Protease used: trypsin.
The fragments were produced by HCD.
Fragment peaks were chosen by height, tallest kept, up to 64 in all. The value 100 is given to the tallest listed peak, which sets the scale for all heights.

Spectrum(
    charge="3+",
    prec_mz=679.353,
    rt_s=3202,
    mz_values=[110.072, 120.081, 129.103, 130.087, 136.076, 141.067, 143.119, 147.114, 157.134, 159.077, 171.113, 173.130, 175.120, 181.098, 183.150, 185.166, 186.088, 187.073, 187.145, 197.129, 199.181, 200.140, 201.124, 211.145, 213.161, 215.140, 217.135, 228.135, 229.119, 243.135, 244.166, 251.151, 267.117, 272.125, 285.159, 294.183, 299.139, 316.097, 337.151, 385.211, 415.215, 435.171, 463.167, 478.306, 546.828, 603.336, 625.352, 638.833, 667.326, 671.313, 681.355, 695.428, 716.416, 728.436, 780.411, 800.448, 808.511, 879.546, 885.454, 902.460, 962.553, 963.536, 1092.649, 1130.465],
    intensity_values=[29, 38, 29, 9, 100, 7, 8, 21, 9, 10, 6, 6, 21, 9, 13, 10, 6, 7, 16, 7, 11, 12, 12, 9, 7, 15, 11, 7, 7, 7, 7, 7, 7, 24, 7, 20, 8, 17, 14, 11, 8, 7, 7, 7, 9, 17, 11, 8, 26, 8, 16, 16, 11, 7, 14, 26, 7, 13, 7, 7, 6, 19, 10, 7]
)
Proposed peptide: EPQPFDQDSIAIGALHAVK [0.60]
Peak identities: 110.072 is imm H, 120.081 is imm F, 129.103 is y1-H2O, 130.087 is y1-NH3, 147.114 is y1, 337.151 is b3-H2O, 695.428 is y7, 808.511 is y8, 879.546 is y9